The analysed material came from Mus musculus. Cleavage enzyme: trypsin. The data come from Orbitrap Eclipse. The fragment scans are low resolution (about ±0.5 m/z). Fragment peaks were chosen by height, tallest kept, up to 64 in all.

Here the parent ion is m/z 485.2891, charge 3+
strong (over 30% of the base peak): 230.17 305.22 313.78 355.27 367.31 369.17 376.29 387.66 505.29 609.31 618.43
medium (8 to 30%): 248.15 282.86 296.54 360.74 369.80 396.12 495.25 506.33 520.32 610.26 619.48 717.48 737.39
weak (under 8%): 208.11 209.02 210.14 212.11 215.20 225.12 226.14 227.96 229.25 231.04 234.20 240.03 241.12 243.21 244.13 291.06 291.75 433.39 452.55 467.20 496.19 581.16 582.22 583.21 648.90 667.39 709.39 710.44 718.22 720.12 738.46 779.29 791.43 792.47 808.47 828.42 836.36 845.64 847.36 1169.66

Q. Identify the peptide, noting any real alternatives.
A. [+229.1629]-HQNQVLEK[+229.1629] - 0.99

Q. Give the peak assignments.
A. 618.43 -> y3, 369.17 -> b4^2, 305.22 -> b3^2, 505.29 -> y2, 376.29 -> y1, 367.31 -> b1, 609.31 -> b3, 248.15 -> b2^2, 737.39 -> b4, 495.25 -> b2, 506.33 -> y2 M+1, 717.48 -> y4, 619.48 -> y3 M+1, 610.26 -> b3 M+1, 496.19 -> b2 M+1, 467.20 -> a2, 836.36 -> b5, 738.46 -> b4 M+1, 845.64 -> y5

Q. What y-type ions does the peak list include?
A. y1, y2, y3, y4 and y5.